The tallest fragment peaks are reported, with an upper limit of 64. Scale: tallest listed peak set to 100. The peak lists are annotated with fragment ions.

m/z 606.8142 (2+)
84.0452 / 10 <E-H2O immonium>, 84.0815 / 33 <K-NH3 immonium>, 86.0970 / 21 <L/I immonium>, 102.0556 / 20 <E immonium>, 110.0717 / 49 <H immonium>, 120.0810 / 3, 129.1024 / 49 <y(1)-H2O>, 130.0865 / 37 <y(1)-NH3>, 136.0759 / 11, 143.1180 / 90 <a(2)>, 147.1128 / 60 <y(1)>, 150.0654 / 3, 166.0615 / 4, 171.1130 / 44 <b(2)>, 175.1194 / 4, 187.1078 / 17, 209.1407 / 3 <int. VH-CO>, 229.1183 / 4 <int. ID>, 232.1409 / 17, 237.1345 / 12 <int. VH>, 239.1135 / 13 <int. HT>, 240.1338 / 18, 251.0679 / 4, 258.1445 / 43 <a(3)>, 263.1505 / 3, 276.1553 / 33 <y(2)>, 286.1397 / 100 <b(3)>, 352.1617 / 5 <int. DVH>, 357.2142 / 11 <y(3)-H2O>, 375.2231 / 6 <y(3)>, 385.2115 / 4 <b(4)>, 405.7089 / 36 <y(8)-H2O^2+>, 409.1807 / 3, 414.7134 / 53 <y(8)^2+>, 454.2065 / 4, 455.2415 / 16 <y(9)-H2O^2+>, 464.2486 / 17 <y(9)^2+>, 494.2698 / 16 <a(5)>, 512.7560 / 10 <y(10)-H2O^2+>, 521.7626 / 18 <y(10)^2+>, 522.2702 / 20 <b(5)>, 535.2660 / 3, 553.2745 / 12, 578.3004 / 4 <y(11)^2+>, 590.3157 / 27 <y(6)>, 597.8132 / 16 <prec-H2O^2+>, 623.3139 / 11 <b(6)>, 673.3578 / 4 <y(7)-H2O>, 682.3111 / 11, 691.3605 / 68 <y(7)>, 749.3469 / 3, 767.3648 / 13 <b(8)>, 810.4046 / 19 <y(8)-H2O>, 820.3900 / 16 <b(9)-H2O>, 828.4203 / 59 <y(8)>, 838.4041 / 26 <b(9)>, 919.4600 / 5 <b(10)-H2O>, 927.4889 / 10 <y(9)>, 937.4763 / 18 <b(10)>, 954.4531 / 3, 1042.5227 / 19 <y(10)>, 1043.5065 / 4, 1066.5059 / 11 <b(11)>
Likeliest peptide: GIDVHTGSAVEK - very high, 99%
Modified residues: none
Molecular formula: C51H85N15O19
Precursor mass error: -0.6 ppm
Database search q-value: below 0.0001
Neutral mass: 1211.614 Da

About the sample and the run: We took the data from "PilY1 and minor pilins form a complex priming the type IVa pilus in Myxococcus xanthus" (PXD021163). Organism(s): Myxococcus xanthus DK 1622. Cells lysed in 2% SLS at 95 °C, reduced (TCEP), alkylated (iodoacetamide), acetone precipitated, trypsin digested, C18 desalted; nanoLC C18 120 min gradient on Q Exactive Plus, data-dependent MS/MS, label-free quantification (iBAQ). Sample conditions: strain: DK1622 derivative. Peptides were produced with trypsin as the protease.